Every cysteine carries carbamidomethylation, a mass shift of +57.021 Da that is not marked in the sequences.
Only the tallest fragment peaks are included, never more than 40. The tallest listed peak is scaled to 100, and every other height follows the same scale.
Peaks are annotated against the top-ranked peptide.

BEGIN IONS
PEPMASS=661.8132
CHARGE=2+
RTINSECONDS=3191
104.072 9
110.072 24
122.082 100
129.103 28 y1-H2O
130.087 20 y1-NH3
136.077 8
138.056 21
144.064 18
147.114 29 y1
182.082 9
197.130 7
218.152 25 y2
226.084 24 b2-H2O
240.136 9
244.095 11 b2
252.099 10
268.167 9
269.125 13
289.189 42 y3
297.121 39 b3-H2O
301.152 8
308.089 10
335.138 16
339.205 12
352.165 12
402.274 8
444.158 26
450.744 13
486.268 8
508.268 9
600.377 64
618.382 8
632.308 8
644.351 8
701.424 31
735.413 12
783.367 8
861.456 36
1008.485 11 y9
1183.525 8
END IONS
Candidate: ENAICTPTM(ox)AAK
Posterior probability: 90%
Lower-ranked matches: -
Calculated mass: 1321.6006 Da; Mass error: +8.5 ppm; Bond coverage: 5 of 11; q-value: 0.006; Measured neutral mass: 1321.612 Da; Order taken from the database: E1-N2, I4-M9

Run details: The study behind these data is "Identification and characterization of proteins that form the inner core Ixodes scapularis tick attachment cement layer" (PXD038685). Species in the dataset: Ixodes scapularis and Oryctolagus cuniculus. The sample: extract: urea protein extract, trypsin digest. Proteins were proteolysed with trypsin. Instrument | Q Exactive HF.